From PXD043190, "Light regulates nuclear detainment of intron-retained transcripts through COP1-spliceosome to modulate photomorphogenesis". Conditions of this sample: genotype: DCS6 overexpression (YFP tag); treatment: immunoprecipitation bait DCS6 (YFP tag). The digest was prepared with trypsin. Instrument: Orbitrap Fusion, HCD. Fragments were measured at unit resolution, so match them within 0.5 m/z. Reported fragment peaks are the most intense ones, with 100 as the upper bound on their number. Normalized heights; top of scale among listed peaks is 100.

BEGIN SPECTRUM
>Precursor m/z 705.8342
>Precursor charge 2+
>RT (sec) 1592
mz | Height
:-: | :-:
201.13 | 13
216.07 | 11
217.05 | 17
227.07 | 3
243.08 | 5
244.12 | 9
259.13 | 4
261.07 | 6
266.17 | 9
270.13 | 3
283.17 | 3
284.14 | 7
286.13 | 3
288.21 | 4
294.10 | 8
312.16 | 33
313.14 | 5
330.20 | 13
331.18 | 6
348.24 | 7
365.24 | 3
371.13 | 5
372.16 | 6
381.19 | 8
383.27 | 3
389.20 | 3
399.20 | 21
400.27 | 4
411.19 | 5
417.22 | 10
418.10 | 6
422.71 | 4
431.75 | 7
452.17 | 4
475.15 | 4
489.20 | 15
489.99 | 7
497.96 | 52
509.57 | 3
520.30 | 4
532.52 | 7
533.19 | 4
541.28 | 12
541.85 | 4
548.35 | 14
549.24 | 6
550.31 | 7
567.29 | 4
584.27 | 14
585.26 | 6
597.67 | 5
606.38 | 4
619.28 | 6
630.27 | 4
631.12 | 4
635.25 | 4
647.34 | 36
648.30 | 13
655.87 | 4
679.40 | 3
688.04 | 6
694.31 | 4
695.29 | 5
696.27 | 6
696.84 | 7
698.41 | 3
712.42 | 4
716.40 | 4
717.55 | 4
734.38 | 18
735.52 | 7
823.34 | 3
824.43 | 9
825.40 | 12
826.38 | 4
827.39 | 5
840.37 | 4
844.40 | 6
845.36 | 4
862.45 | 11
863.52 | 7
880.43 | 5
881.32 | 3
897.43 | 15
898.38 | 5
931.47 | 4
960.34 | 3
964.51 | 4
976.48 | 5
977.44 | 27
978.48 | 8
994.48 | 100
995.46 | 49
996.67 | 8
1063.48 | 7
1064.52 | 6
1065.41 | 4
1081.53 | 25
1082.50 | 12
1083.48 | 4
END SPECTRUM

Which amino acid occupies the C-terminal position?
N = asparagine.

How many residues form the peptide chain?
Number of residues: 13.

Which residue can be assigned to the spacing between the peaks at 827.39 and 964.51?
Peak-to-peak difference 137.12; matches histidine (H), residue mass 137.06.

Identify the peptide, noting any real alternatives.
ESLSPGQQHVSQN (confidence 0.99)

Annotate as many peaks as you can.
217.05 = b2; 243.08 = y2-H2O; 244.12 = y2-NH3; 261.07 = y2; 312.16 = b3-H2O; 330.20 = b3; 348.24 = y3; 389.20 = a4; 399.20 = b4-H2O; 400.27 = b4-H2O 13C; 417.22 = b4; 497.96 = y9²⁺; 541.28 = y10²⁺; 567.29 = y5-NH3; 584.27 = y5; 585.26 = y5 13C; 694.31 = y6-H2O; 695.29 = y6-NH3; 712.42 = y6; 823.34 = y7-NH3; 827.39 = b8; 840.37 = y7; 880.43 = y8-NH3; 881.32 = y8-NH3 13C; 897.43 = y8; 898.38 = y8 13C; 964.51 = b9; 976.48 = y9-H2O; 977.44 = y9-NH3; 978.48 = y9-NH3 13C; 994.48 = y9; 995.46 = y9 13C; 1081.53 = y10; 1082.50 = y10 13C

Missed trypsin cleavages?
None present.

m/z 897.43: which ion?
The signal at m/z 897.43 is annotated y8: the last 8 residues (GQQHVSQN), charge 1+.

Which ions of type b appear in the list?
b2, b3, b4, b8 and b9.

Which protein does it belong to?
C-terminal binding protein AN (AN, O23702), residues 395 to 407; the same sequence is also encoded elsewhere (other genes: 2).